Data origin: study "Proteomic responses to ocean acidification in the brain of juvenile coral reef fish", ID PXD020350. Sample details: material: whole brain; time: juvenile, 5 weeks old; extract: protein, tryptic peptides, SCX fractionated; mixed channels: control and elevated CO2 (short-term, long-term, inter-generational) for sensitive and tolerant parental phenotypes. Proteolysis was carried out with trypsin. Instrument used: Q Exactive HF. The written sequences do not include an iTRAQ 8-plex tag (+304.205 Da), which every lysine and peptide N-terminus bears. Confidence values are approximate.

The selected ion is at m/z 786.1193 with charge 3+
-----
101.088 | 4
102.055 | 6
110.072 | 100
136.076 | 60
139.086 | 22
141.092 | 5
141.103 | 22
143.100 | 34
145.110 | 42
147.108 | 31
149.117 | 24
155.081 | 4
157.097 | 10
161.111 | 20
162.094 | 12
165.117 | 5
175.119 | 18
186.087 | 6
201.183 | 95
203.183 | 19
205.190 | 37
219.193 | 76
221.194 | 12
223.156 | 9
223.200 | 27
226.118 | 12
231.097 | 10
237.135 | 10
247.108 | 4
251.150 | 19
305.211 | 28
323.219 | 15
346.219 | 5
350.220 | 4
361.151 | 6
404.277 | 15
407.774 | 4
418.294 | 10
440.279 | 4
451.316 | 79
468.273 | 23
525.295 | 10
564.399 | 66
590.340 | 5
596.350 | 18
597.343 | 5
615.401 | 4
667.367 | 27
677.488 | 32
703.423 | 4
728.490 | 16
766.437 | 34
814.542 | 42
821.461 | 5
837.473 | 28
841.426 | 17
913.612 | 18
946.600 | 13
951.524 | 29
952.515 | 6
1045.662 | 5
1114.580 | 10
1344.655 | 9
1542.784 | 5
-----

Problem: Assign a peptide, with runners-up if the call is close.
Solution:
1. YGAAVANYTEVVHLLK 99%

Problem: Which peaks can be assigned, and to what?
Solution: 102.055: E immonium, 110.072: H immonium, 136.076: Y immonium, 186.087: AN internal, 223.156: HL-CO internal, 231.097: TE internal, 237.135: VH internal, 251.150: HL internal, 305.211: whole tag, 407.774: y4++, 440.279: a1, 451.316: y1, 468.273: b1, 525.295: b2, 564.399: y2, 667.367: b4, 677.488: y3, 703.423: y9++, 766.437: b5, 814.542: y4, 837.473: b6, 913.612: y5, 951.524: b7, 1114.580: b8, 1344.655: b10

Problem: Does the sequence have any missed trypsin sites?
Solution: No missed sites.

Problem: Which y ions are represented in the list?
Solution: y1, y2, y3, y4, y5 and y9.

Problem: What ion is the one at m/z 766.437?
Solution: m/z 766.437 is labelled b5, which refers to the first 5 residues (YGAAV), charge 1+.

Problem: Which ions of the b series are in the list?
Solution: b1, b2, b4, b5, b6, b7, b8 and b10.